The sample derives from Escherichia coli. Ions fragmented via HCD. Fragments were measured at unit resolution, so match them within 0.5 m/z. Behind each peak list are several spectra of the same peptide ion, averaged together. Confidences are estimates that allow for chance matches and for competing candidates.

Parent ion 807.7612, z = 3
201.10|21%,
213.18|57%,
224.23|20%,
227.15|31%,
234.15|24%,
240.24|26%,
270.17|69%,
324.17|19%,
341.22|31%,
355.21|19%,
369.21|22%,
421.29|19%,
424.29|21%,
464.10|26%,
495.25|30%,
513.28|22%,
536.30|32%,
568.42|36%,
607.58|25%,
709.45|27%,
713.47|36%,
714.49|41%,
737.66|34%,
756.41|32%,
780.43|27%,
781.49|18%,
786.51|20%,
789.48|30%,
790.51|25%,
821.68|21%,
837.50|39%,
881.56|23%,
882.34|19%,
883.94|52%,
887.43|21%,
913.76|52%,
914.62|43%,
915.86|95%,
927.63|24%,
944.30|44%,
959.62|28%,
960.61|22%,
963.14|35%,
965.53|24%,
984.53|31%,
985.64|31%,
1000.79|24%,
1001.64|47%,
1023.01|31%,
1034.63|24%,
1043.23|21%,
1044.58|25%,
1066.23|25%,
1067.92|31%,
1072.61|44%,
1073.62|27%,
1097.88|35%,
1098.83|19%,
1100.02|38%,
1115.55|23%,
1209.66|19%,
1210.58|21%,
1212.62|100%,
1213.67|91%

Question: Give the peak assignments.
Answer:
mz,ion
424.29,y4+
568.42,y6+ +SG
780.43,y8+ +PD
837.50,y9+ +G
984.53,y10+ +F
1115.55,y11+ +M
1212.62,y12+ +P
713.47,y21+++
213.18,b2+ +LV
421.29,b4+ +AH
536.30,b5+ +D
789.48,b8+ +GPV
959.62,b10+ +LG
1072.61,b11+ +L
1209.66,b12+ +H
821.68,b16++
927.63,b18++ +PD
1043.23,b21++ +SGS
201.10,y2-NH3+
960.61,b10+ iso1
1073.62,b11+ iso1
1213.67,y12+ iso1

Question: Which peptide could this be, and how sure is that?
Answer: LVAHDGPVLGLHPMFGPDSGSL[+6.0201]AK
Assignment confidence: near certain

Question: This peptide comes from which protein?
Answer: T-protein (tyrA, P07023), residues 186 to 209.

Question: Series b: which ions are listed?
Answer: b2, b4, b5, b8, b10, b11, b12, b16, b18 and b21.